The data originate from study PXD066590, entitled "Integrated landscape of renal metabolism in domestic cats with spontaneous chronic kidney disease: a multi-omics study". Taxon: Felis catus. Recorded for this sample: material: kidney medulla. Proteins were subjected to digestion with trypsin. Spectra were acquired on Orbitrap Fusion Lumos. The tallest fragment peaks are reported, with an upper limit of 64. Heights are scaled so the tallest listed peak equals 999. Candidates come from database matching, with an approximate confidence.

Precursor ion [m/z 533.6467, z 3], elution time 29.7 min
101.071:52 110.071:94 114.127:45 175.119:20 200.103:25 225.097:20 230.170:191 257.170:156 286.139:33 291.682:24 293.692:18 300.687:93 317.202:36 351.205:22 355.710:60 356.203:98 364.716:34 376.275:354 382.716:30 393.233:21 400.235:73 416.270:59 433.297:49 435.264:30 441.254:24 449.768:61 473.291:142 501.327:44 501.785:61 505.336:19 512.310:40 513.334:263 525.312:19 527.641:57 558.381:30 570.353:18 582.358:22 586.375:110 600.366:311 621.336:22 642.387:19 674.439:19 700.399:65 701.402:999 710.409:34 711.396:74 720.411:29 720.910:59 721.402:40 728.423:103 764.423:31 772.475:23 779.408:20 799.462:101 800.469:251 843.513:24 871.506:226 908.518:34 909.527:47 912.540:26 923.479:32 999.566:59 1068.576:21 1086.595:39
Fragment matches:
101.071 Q immonium
110.071 H immonium
200.103 AQ internal
225.097 SH internal
230.170 intact tag
257.170 y2++
286.139 GID internal
291.682 y3-H2O++
300.687 y3++
317.202 b1
355.710 y4-H2O++
356.203 y4-NH3++
364.716 y4++
376.275 y1
400.235 y5++
416.270 b2
441.254 y6-NH3++
449.768 y6++
473.291 b3
513.334 y2
527.641 parent-H2O+++
558.381 a4
582.358 y3-H2O
586.375 b4
600.366 y3
701.402 b5
710.409 y4-H2O
711.396 y4-NH3
728.423 y4
772.475 a6
799.462 y5
800.469 b6
843.513 a7
871.506 b7
999.566 b8
1086.595 b9
Peptide: [+229.1629]-SVGIDVAQSHK[+229.1629] [near certain, 99%]
Formula: C64[13C]8H121N17[15N]2O21; Monoisotopic mass: 1597.9194 Da; Precursor mass error: -0.7 ppm; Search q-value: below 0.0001; Protein: Dehydrogenase/reductase 7 (DHRS7, A0ABI7ZCS0); Position in protein: 253-263; Organism: Felis catus; Order taken from the database: none